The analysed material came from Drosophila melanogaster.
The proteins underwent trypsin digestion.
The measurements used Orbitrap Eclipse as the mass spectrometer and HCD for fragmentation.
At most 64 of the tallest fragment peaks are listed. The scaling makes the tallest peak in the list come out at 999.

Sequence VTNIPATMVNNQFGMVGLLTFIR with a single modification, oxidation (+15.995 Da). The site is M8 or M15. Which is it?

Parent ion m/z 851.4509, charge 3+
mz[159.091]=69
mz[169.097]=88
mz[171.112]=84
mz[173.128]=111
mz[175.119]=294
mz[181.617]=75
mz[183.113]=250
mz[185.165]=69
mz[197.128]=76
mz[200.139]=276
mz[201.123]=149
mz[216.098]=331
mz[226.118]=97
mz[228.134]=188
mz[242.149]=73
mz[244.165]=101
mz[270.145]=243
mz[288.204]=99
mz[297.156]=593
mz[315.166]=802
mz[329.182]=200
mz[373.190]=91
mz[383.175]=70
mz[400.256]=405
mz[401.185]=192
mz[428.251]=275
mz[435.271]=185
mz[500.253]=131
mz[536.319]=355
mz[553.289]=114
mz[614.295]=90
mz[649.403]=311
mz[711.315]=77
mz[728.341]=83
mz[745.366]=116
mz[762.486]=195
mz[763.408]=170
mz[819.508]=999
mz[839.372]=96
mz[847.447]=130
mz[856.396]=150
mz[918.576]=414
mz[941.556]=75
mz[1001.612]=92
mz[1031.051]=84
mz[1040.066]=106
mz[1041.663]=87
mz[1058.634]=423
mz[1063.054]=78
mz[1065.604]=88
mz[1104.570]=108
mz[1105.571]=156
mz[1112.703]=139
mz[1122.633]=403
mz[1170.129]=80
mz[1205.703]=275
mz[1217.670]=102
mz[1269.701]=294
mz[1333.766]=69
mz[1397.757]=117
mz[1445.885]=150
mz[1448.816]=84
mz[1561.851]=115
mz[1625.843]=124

M15 is the modified position, so the peptide reads VTNIPATMVNNQFGM[Oxidation]VGLLTFIR. Take y(10) at 1122.633, y(11) at 1269.701 and y(14) at 1625.843: this evidence fits M15 and not M8.

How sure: very high, 99%
What each peak is:
169.10  internal PA
171.11  internal GL
173.13  a(2)
175.12  y(1)
183.11  b(2)-H2O
200.14  internal NI-CO
201.12  b(2)
216.10  internal TN
228.13  internal NI
270.15  internal PAT
288.20  y(2)
297.16  b(3)-H2O
315.17  b(3)
329.18  internal TNI
400.26  a(4)
401.19  internal PATM
428.25  b(4)
435.27  y(3)
500.25  internal PATMV
536.32  y(4)
614.30  internal PATMVN
649.40  y(5)
762.49  y(6)
819.51  y(7)
918.58  y(8)
1001.61  y(9)-CH4SO
1031.05  y(19)-CH4SO²⁺
1058.63  y(10)-CH4SO
1063.05  y(19)²⁺
1065.60  y(9)
1122.63  y(10)
1205.70  y(11)-CH4SO
1269.70  y(11)
1333.77  y(12)-CH4SO
1397.76  y(12)
1561.85  y(14)-CH4SO
1625.84  y(14)